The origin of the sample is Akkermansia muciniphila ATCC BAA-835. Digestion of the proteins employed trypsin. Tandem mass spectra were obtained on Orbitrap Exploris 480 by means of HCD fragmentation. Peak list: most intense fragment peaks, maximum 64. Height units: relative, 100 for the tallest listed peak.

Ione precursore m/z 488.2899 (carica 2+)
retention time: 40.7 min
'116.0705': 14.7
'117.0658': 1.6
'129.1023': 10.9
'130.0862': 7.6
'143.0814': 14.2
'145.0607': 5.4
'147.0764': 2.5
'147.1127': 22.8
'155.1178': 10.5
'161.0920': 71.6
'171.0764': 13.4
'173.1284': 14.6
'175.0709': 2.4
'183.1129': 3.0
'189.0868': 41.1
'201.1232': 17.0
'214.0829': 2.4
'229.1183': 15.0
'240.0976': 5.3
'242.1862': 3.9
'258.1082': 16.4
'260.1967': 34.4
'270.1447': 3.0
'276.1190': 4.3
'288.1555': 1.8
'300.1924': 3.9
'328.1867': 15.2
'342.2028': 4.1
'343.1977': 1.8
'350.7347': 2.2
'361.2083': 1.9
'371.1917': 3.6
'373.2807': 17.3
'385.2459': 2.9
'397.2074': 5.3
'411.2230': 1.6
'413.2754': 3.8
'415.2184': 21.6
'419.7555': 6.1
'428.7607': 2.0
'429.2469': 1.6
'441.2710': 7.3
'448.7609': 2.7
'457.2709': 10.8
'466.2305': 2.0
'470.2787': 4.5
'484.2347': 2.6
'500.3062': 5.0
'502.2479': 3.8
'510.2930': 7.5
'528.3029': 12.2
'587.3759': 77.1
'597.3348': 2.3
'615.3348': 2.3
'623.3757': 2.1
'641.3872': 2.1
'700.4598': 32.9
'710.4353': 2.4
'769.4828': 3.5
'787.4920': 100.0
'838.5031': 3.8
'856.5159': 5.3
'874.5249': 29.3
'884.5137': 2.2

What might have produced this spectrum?
* TSSIVDILK (99%)

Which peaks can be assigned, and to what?
129.1023  y1-H2O
130.0862  y1-NH3
147.0764  internal SS-CO
147.1127  y1
161.0920  a2
171.0764  b2-H2O
173.1284  internal SI-CO
175.0709  internal SS
183.1129  internal SI-H2O
189.0868  b2
201.1232  internal SI
229.1183  internal DI
242.1862  y2-H2O
258.1082  b3-H2O
260.1967  y2
270.1447  internal SSI-H2O
276.1190  b3
288.1555  internal SSI
300.1924  internal SIV
328.1867  internal IVD
342.2028  internal DIL
350.7347  y6 2+
371.1917  b4-H2O
373.2807  y3
385.2459  y7-H2O 2+
415.2184  internal SIVD
428.7607  y8-H2O 2+
441.2710  internal IVDI
587.3759  y5
700.4598  y6
769.4828  y7-H2O
787.4920  y7
856.5159  y8-H2O
874.5249  y8

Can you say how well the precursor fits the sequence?
Error +0.4 ppm vs. calculated m/z 488.2897.

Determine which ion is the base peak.
The ion y7 accounts for m/z 787.4920: the last 7 residues (SIVDILK), charge 1+.